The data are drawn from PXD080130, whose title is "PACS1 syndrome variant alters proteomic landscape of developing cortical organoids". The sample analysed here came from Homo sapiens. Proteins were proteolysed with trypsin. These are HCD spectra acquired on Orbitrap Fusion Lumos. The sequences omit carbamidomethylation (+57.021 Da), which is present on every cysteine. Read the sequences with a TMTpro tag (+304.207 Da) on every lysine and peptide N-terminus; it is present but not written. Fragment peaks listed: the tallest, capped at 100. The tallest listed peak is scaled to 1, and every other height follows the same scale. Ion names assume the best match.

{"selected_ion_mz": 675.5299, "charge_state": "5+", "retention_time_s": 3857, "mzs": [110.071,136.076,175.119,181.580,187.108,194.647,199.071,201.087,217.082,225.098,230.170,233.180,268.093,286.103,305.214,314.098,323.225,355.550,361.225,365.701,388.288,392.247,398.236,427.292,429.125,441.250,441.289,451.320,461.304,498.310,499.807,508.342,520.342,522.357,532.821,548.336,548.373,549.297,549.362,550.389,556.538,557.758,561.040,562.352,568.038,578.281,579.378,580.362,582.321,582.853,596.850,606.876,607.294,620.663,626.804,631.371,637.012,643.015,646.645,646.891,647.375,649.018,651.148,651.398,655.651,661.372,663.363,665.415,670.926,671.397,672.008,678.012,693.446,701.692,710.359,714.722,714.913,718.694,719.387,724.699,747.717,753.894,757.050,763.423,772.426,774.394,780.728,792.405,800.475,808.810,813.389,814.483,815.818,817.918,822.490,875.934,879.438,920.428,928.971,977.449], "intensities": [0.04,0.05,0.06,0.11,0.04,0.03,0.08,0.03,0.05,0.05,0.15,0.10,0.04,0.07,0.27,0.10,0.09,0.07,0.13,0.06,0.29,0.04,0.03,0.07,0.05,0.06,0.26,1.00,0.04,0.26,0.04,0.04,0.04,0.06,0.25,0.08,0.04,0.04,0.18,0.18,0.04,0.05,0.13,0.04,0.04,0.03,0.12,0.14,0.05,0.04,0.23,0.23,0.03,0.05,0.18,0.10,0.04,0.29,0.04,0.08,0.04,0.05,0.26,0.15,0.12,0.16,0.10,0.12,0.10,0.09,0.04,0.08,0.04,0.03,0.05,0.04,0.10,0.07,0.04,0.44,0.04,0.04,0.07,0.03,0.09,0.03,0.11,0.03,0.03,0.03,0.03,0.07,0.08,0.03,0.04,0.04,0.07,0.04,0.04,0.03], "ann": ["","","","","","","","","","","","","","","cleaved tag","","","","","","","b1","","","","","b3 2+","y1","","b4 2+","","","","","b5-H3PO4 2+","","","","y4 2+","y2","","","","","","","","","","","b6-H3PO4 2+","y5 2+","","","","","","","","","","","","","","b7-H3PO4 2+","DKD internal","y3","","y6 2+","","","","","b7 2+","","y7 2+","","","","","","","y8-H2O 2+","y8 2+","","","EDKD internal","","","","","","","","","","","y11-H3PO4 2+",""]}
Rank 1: SGKNS[+79.9663]QEDS[+79.9663]EDSEDKDVK [95%]; else SGKNS[+79.9663]QEDSEDS[+79.9663]EDKDVK [5%]
Same sequence; the site is what is uncertain.
Bonds covered: 12 of 17; From protein: Nuclear ubiquitous casein and cyclin-dependent kinase substrate 1 (NUCKS1, Q9H1E3); Residues whose order the peaks leave open: G2-K3, S5-E7, D8-E10